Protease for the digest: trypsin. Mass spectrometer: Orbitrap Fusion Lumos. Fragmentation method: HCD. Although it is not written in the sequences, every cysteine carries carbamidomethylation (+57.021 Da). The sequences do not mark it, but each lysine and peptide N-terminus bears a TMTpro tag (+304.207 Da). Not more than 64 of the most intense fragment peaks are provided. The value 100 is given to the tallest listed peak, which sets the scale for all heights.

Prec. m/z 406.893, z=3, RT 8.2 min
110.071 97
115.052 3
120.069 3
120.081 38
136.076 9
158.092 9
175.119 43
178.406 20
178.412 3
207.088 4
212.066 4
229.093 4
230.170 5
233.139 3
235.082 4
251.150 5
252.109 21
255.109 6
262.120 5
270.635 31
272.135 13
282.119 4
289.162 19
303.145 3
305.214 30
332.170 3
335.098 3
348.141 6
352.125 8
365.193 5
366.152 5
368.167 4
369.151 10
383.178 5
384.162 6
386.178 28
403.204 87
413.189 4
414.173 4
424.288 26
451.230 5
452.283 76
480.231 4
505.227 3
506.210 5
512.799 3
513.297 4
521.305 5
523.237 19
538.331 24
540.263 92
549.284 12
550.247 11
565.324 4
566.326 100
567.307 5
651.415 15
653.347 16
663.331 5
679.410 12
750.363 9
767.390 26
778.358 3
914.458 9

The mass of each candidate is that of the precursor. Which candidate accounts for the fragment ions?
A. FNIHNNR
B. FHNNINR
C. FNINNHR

FNIHNNR, listed as A. For the b and y ions, the match counts are 10 for A, 4 for B and 8 for C.

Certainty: 99%
Peak identities: 175.119: y1, 289.162: y2, 403.204: y3, 540.263: y4, 270.635: y4^2, 653.347: y5, 767.390: y6, 452.283: b1, 566.326: b2, 679.410: b3, 158.092: y1-NH3, 272.135: y2-NH3, 386.178: y3-NH3, 523.237: y4-NH3, 262.120: y4-NH3^2, 750.363: y6-NH3, 424.288: a1, 538.331: a2, 651.415: a3, 229.093: int(NN), 251.150: int(IH), 252.109: int(HN), 365.193: int(NIH), 366.152: int(HNN), 110.071: H immonium, 120.081: F immonium, 305.214: tag ion